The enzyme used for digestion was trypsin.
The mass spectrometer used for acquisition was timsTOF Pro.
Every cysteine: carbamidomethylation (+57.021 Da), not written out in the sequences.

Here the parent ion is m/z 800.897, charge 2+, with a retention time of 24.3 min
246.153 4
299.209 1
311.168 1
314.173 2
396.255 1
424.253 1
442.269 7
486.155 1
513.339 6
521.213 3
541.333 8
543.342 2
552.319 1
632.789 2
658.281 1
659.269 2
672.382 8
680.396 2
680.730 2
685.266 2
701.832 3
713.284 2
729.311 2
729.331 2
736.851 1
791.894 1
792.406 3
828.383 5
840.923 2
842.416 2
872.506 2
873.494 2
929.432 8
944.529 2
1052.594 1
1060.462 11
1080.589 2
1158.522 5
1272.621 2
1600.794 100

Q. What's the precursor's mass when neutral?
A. Applying (m/z − 1.00728) × 2 yields 1599.779 Da.

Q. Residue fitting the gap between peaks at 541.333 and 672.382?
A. That is a gap of 131.049, so it matches methionine (M) (residue mass 131.040).

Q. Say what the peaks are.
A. {"precursor": 1600.794, "y9": 1060.462, "b5": 541.333, "b6": 672.382, "y8": 929.432, "b4": 442.269, "a5": 513.339, "y7": 828.383, "y2": 246.153, "y4": 521.213, "y11": 1272.621, "b10": 1080.589, "y6": 729.311, "b8": 872.506, "AEL internal": 314.173, "b4-18": 424.253, "b3-18": 311.168, "y5": 658.281, "y13^2+": 736.851, "precursor-18^2+": 791.894, "a10": 1052.594}

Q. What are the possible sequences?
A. KAELVMTVAHCDAR
Confidence in the match: 99%

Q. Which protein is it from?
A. Secreted protein (CCNA_00391, A0A0H3C573), residues 55 to 68.